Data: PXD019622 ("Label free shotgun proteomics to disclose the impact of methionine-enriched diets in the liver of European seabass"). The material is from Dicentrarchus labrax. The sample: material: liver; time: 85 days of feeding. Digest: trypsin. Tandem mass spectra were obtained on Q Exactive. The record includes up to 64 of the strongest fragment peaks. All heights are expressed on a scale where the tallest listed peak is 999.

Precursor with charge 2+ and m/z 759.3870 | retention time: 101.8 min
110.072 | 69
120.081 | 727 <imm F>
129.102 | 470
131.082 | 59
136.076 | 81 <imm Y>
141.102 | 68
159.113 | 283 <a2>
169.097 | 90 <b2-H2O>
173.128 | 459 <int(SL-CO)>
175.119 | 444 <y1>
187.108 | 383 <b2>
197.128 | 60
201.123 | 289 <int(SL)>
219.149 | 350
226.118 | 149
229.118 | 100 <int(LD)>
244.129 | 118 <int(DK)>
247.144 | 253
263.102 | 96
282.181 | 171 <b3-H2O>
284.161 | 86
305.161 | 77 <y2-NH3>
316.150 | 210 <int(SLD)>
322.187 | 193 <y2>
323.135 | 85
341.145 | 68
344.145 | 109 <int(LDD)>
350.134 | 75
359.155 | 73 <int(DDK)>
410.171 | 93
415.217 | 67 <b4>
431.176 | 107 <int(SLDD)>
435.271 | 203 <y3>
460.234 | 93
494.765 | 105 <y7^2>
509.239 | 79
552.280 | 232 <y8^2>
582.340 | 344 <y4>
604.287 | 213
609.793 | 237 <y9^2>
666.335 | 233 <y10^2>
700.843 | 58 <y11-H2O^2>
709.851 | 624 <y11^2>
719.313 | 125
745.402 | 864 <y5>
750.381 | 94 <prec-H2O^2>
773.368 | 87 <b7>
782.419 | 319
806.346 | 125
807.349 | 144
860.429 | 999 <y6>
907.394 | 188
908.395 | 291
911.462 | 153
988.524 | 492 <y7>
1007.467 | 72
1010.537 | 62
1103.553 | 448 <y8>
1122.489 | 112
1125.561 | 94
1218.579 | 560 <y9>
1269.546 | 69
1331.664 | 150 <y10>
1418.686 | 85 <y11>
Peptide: VSLDDKDYFLFR [high, 99%]
PTMs: none
Calculated monoisotopic mass: 1516.7562 Da
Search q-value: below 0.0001
From protein: 10 kDa heat shock protein, mitochondrial (A0A8K2A5H0)
Protein's organism: Dicentrarchus labrax